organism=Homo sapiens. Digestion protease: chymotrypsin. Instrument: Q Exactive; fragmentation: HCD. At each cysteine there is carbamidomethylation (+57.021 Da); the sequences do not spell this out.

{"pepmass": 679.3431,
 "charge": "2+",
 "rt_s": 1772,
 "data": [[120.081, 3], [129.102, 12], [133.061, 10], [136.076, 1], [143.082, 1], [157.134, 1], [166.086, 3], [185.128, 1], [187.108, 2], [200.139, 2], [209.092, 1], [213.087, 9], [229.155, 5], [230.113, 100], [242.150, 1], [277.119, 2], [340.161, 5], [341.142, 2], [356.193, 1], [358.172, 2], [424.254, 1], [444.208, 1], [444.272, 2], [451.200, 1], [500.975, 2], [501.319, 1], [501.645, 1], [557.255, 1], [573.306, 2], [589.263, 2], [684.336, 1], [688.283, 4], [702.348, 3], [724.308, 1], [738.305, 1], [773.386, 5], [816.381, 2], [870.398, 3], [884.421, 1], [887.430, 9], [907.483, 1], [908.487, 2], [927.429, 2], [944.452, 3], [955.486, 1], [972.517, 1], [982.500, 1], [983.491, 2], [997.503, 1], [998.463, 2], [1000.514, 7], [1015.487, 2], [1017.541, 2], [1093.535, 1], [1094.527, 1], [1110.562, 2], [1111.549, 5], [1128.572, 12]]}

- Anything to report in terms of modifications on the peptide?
  No, none to report.

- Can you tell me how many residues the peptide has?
  Residues: 12.

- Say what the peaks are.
  y1: 133.06
y2: 230.11
y3: 358.17
b2: 185.13
b5: 573.31
b6: 702.35
b7: 773.39
b8: 887.43
b9: 1000.51
b10: 1128.57
y2-NH3: 213.09
y3-H2O: 340.16
y3-NH3: 341.14
b6-H2O: 684.34
b8-NH3: 870.40
b9-H2O: 982.50
b9-NH3: 983.49
b10-H2O: 1110.56
b10-NH3: 1111.55
a2: 157.13
a9: 972.52
AK internal: 200.14
IQ internal: 242.15
NIQ internal: 356.19

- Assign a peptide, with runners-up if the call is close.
  LAKMEEANIQPN 0.99